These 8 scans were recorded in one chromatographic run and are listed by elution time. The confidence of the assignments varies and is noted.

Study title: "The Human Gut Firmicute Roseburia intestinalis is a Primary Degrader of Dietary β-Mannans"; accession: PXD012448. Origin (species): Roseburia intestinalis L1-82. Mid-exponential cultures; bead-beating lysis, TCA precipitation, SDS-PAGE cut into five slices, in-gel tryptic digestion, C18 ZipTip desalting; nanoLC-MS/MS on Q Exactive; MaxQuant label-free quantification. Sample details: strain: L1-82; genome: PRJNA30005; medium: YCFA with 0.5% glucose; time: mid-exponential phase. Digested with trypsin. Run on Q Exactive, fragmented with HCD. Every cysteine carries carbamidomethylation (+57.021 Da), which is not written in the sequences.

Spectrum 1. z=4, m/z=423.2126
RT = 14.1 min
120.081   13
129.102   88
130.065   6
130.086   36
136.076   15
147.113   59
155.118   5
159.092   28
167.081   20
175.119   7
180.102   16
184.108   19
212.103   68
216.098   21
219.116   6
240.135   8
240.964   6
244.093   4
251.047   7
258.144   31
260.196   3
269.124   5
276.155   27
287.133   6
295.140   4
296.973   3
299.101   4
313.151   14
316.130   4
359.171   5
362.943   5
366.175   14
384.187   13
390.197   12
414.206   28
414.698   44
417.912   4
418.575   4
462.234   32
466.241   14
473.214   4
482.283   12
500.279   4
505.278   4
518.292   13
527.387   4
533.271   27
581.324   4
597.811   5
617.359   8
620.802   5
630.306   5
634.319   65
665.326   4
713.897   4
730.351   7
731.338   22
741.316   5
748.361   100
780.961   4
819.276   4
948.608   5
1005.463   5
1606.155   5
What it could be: unknown

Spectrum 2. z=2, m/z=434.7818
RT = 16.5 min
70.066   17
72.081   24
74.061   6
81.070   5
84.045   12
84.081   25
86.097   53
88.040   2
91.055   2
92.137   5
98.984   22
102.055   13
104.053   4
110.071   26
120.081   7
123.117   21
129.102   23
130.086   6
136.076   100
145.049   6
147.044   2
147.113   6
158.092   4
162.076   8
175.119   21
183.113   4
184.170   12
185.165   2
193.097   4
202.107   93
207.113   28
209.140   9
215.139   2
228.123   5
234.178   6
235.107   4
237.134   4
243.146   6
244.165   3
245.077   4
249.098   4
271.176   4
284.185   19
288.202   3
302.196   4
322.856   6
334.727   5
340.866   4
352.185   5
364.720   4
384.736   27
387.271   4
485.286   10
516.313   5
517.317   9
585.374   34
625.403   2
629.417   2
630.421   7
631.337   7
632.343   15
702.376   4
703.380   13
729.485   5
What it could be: none found

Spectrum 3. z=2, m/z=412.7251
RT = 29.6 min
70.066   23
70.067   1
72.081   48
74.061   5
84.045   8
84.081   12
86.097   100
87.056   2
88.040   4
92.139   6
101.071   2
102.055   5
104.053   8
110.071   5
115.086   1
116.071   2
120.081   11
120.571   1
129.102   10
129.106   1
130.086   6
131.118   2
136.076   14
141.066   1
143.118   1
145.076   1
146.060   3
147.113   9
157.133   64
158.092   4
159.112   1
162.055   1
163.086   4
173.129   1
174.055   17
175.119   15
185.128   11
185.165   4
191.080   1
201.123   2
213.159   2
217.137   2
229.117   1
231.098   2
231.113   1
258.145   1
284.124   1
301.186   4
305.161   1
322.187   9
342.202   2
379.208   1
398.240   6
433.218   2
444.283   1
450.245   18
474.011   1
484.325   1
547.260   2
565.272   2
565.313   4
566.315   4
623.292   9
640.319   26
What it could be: none found

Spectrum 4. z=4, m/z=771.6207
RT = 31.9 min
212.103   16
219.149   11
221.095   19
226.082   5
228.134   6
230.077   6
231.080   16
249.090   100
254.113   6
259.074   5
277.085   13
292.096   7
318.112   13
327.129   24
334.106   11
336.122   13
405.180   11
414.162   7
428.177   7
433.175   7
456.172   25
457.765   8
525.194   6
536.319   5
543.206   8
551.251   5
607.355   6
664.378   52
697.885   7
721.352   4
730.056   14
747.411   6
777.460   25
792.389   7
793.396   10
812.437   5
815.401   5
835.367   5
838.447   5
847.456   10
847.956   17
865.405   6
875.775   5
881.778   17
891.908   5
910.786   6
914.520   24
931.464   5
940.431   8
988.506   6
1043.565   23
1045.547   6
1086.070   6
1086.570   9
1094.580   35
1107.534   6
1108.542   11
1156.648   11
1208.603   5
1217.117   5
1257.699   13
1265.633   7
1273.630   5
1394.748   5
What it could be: unknown
Some peaks fit a peptide that may have been co-isolated: M[Oxidation]EGVSDIAGIDAAM[Oxidation]K, 2+, precursor 770.36. Ions: b(2) 277.085, b(3) 334.106, b(4) 433.175, y(5) 551.251, y(7) 721.352, y(8) 792.389, y(11) 1107.534

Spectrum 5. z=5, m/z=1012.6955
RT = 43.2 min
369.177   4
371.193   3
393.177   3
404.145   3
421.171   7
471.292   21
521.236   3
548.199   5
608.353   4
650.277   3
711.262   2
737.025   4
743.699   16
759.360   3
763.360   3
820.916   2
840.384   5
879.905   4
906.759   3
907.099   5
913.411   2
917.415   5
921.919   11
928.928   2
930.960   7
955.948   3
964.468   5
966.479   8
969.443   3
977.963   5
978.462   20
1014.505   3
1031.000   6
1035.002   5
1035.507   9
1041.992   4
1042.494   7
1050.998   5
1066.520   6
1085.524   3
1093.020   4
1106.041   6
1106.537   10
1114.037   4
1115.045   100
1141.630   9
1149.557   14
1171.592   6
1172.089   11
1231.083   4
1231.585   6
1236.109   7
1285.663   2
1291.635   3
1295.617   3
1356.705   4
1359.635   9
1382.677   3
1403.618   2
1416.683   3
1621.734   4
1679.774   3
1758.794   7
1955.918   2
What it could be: no peptide assigned

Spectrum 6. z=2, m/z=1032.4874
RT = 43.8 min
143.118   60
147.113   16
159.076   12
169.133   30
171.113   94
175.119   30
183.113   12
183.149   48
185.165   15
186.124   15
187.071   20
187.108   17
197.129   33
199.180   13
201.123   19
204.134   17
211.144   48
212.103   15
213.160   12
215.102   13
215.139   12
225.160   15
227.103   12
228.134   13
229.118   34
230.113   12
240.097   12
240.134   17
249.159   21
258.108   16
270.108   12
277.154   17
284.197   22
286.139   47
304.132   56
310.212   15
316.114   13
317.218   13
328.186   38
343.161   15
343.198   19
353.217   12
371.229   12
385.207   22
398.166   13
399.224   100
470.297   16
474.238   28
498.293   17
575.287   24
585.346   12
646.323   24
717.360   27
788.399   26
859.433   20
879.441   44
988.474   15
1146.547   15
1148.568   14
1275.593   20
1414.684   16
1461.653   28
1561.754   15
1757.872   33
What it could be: none found

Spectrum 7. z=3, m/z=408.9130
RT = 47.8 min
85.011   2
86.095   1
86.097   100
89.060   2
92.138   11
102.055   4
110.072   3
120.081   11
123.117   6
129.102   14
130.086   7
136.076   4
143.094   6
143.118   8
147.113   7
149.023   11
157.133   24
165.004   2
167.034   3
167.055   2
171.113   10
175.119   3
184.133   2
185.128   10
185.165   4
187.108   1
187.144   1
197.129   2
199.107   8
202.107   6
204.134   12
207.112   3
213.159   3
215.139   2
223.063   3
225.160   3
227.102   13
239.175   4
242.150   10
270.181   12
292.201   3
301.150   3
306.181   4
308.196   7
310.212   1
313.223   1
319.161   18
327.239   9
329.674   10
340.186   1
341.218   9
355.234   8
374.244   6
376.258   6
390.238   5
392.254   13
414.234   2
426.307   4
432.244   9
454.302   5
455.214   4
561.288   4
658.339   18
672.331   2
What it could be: not identified

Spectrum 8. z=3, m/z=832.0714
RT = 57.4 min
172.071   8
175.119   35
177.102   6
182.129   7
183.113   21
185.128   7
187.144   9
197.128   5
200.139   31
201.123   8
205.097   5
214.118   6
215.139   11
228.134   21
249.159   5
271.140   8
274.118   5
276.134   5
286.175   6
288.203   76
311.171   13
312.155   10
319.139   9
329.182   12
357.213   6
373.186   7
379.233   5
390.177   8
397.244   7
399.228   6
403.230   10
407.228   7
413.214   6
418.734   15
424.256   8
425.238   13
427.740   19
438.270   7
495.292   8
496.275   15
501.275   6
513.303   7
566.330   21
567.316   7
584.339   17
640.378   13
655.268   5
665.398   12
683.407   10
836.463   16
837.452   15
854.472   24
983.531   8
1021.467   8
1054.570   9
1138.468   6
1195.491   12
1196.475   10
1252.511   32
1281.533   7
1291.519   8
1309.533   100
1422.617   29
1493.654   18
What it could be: no peptide assigned